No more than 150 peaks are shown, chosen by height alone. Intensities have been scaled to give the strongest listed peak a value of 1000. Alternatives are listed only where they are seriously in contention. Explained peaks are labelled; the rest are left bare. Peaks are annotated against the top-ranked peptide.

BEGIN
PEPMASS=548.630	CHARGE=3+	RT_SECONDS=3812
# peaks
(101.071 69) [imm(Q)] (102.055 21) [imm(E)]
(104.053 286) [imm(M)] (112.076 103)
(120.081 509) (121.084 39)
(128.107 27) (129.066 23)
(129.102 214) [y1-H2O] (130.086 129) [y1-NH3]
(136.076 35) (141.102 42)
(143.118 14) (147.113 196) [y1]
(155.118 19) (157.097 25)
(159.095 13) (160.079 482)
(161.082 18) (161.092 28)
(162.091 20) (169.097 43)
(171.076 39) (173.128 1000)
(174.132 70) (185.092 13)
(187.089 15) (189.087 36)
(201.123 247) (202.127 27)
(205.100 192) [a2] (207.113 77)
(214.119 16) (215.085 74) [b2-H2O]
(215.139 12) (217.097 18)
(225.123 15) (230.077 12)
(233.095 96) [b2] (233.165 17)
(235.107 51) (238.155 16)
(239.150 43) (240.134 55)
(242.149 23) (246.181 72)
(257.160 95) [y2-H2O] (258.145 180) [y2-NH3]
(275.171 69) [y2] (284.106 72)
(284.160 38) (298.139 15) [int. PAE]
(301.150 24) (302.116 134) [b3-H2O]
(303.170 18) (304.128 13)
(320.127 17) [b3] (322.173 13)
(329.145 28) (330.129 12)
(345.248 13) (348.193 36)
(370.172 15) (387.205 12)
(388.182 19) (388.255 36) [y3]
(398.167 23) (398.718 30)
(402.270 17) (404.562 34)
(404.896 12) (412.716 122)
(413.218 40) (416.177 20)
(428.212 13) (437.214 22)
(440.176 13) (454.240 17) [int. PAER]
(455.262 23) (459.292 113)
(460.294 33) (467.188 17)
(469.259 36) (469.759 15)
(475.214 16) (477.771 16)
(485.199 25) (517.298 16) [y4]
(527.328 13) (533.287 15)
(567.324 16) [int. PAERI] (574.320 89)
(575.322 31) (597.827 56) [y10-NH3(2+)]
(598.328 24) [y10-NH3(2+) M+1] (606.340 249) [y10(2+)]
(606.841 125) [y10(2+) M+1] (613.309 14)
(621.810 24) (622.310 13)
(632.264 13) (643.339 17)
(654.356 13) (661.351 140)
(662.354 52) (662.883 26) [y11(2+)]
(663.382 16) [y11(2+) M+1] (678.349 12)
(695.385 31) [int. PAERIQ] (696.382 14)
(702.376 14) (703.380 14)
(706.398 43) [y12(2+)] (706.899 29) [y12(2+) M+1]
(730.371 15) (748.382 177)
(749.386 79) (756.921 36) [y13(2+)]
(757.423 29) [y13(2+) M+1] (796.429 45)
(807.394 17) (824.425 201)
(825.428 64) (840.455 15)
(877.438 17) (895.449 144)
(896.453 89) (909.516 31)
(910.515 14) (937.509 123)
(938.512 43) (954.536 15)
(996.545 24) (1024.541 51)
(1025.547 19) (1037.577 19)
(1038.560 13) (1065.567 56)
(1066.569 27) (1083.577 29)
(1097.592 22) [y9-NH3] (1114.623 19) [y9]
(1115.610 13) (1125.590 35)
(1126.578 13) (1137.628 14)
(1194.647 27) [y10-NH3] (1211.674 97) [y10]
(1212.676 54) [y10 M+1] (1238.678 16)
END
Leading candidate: MTSLPAERIQEIQK - very high, 99%
Modified residues: none | Elemental formula: C70H122N20O23S | Monoisotopic mass: 1642.8712 Da | Explained intensity: 31% | Bond coverage: 9 of 13 | Species: Mus musculus | Neutral mass: 1642.868 Da

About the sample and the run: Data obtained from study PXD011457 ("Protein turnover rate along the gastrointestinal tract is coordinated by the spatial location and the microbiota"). The sample analysed here came from Mus musculus. Recorded for this sample: fraction: SAX fraction pH 11. The enzyme used for digestion was trypsin. These are HCD spectra.